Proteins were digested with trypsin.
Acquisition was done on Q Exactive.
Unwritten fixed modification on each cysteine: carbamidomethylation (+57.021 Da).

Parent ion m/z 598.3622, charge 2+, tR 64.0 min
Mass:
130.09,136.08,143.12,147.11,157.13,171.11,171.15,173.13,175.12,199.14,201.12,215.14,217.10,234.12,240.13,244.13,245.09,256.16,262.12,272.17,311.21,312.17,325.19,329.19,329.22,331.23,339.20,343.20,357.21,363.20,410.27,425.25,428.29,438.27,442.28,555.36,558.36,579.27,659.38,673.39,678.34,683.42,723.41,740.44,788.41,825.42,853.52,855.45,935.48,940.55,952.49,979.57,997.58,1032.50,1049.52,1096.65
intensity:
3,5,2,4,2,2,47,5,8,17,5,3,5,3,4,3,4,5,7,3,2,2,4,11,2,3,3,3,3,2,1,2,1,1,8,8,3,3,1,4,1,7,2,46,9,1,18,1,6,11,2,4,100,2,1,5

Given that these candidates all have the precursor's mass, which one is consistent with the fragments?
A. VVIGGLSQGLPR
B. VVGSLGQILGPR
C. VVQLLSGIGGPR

B: VVGSLGQILGPR.

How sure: 99%
Fragment annotation: 143.12 (internal LG-CO), 171.11 (internal LG), 171.15 (a2+), 173.13 (internal SL-CO), 175.12 (y1+), 199.14 (b2+), 201.12 (internal SL), 244.13 (internal VGS), 256.16 (b3+), 272.17 (y2+), 312.17 (y3-NH3+), 325.19 (b4-H2O+), 329.19 (y3+), 343.20 (b4+), 357.21 (internal VGSL), 425.25 (y4-NH3+), 438.27 (b5-H2O+), 442.28 (y4+), 555.36 (y5+), 683.42 (y6+), 723.41 (y7-NH3+), 740.44 (y7+), 853.52 (y8+), 940.55 (y9+), 979.57 (y10-H2O+), 997.58 (y10+), 1096.65 (y11+)